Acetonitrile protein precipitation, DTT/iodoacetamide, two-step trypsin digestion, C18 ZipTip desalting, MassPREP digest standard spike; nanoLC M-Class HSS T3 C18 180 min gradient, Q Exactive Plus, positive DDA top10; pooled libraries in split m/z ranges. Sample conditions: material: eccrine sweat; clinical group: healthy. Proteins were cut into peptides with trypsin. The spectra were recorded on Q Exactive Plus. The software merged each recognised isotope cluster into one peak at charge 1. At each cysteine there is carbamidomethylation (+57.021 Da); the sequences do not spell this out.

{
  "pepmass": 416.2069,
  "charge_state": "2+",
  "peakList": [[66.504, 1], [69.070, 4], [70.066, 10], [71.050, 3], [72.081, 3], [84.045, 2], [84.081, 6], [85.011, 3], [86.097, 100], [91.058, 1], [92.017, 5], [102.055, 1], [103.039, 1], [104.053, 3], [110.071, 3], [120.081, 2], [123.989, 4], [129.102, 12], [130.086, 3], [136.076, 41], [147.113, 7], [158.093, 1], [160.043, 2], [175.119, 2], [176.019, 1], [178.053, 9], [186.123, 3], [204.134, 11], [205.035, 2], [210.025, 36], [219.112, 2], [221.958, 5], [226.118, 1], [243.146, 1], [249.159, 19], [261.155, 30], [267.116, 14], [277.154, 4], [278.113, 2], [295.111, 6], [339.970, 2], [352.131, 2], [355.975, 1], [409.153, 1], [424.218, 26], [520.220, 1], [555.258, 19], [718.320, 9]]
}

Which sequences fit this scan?
IYMYGGK (near certain)

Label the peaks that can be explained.
imm. K-NH3 at 84.081, imm. L/I at 86.097, imm. M at 104.053, y1-H2O at 129.102, y1-NH3 at 130.086, imm. Y at 136.076, y1 at 147.113, y2-H2O at 186.123, y2 at 204.134, y3-H2O at 243.146, a2 at 249.159, y3 at 261.155, int YM-CO at 267.116, b2 at 277.154, int YGG at 278.113, int YM at 295.111, int MYG at 352.131, int MYGG at 409.153, y4 at 424.218, y5 at 555.258, y6 at 718.320

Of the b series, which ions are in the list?
b2.